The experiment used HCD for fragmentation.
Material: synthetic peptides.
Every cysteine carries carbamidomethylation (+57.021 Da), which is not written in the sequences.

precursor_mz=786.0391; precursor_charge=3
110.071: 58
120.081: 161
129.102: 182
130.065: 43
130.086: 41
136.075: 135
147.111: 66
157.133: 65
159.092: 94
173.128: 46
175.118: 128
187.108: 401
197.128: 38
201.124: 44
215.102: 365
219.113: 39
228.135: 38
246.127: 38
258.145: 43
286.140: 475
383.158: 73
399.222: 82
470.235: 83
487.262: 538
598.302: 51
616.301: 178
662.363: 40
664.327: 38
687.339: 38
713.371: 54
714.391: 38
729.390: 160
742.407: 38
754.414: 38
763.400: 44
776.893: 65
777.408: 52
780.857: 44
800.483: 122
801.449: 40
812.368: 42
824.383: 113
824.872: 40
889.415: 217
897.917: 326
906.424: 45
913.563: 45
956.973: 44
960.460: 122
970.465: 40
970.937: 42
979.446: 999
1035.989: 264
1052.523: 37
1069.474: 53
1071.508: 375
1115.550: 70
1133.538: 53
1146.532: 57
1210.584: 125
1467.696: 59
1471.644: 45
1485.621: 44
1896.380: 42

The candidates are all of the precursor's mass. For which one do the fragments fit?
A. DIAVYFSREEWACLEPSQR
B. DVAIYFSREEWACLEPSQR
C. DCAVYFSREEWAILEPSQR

B fits best. Matches among the b and y ions: 14 for A, 18 for B and 4 for C.

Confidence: 0.99
Ions assigned:
m/z 979.446: y15++
m/z 487.262: y4
m/z 286.140: b3
m/z 187.108: a2
m/z 1071.508: y17++
m/z 215.102: b2
m/z 897.917: y14++
m/z 1035.989: y16++
m/z 889.415: y7
m/z 616.301: y5
m/z 120.081: imm(F)
m/z 729.390: y6
m/z 136.075: imm(Y)
m/z 175.118: y1
m/z 1210.584: b10
m/z 960.460: y8
m/z 824.383: y13++
m/z 159.092: imm(W)
m/z 470.235: y4-NH3
m/z 399.222: b4
m/z 1467.696: b12
m/z 1146.532: y9
m/z 598.302: y5-H2O
m/z 780.857: y12++
m/z 258.145: a3
m/z 970.937: y15-NH3++